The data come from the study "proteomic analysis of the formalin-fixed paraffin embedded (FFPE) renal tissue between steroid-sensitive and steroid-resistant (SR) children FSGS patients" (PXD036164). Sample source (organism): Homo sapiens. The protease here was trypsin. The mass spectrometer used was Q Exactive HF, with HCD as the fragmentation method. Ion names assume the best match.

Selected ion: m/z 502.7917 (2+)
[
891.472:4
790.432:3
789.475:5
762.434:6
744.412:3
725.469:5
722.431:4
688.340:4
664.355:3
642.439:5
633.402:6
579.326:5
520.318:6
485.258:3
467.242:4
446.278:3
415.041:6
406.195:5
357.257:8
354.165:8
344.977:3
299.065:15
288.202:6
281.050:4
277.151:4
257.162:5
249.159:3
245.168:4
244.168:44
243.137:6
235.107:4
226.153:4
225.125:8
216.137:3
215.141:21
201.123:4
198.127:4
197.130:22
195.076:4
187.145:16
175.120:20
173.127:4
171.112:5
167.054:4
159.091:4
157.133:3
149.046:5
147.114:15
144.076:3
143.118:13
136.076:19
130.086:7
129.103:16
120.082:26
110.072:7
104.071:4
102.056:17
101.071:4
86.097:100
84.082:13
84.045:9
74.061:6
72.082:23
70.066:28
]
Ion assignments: 147.11 -> y1; 244.17 -> y2; 357.26 -> y3; 520.32 -> y4; 633.40 -> y5; 762.43 -> y6; 243.14 -> b2; 485.26 -> b4; 129.10 -> y1-H2O; 130.09 -> y1-NH3; 225.13 -> b2-H2O; 354.17 -> b3-H2O; 102.06 -> a1; 215.14 -> a2; 70.07 -> P immonium; 84.05 -> E-H2O immonium; 84.08 -> K-NH3 immonium; 86.10 -> L/I immonium; 136.08 -> Y immonium
Match: Q[Deamidated]LELYLPK
Match confidence: 99%
Mods: deamidation on Q1; Molecular formula: C48H77N9O14; Monoisotopic mass: 1003.5590 Da; Precursor error: +9.8 ppm; Explained intensity: 53%; Protein: Plasma serine protease inhibitor (SERPINA5, P05154); Position in protein: 298-305